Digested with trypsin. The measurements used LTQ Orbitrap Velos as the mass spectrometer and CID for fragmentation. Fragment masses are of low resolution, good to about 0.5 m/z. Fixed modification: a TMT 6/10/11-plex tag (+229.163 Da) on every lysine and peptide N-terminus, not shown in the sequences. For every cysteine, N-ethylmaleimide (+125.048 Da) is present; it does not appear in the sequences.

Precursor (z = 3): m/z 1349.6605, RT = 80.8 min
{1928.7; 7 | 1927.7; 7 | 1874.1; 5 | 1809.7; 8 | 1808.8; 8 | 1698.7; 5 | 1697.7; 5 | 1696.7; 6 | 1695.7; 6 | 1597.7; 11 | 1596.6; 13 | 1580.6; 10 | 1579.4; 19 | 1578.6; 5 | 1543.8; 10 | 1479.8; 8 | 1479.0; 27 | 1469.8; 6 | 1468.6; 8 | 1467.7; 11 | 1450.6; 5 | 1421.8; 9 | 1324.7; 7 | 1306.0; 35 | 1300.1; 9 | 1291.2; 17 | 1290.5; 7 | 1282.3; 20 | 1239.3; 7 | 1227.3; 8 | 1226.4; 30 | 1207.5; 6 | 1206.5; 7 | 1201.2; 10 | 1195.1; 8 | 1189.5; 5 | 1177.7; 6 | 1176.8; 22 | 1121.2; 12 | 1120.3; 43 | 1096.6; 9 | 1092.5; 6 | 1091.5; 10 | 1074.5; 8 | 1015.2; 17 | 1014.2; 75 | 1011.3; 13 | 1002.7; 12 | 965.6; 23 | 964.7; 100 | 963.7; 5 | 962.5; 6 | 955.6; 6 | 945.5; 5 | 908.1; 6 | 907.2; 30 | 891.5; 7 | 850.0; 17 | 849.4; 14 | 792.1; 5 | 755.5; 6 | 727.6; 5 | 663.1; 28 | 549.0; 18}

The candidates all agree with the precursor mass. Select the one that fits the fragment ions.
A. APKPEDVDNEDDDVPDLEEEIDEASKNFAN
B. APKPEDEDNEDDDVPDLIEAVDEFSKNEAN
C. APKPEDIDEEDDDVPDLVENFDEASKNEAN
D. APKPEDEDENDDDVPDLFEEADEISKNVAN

Answer: C

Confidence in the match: 0.99
Ions assigned:
y6: 891.5
y8 +EA: 1091.5
y9 +D: 1206.5
y11 +NF: 1467.7
y12 +E: 1596.6
y13 +V: 1695.7
y14 +L: 1808.8
y16^2 +PD: 1011.3
y29^2: 1874.1
b3 +APK: 755.5
b6 +PED: 1096.6
b6^2: 549.0
b8 +ID: 1324.7
b8^2: 663.1
b10^2 +EE: 792.1
b11^2 +D: 849.4
b12^2 +D: 907.2
b13 +D: 1927.7
b13^2: 964.7
b14^2 +V: 1014.2
b16^2 +PD: 1120.3
b17^2 +L: 1176.8
b18^2 +V: 1226.4
b19^2 +E: 1290.5
b22^2 +NFD: 1479.0
b26^3: 1201.2
b29^3 +NEA: 1306.0
y7-NH3: 945.5
y8-NH3: 1074.5
y9-NH3: 1189.5
y11-NH3: 1450.6
y8 isotope: 1092.5
y9 isotope: 1207.5
y11 isotope: 1468.6
y12 isotope: 1597.7
y13 isotope: 1696.7
y14 isotope: 1809.7
b13 isotope: 1928.7